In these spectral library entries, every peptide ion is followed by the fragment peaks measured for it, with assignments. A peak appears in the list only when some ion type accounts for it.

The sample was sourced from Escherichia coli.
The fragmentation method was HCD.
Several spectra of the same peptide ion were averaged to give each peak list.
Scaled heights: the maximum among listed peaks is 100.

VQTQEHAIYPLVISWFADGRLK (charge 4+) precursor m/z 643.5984
-----
183.1497  25 PL-CO internal
185.1288  15 AI internal
191.1182  25 FA-CO internal
211.1083  23 b2-NH3
211.1442  28 PL internal
219.1133  12 FA internal
228.1348  31 b2
274.1198  14 SW internal
310.2121  24 PLV internal
473.3227  47 y4
535.7681  11 b9^2
540.2863  19 y9^2
584.2931  22 b10^2
588.3474  34 y5
596.8281  19 y10^2
640.8342  19 b11^2
646.3629  11 y11^2
659.3852  78 y6
751.4305  31 y13^2
782.0895  11 y20^3
806.4526  100 y7
832.9557  13 y14^2
874.4586  22 b15-H2O^2
907.4644  23 b8
992.5337  51 y8
1061.5565  11 y9-H2O
1070.5310  27 b9
1079.5649  92 y9
1192.6470  46 y10
1280.6660  18 b11
1291.7167  14 y11
-----
Certainty: 99%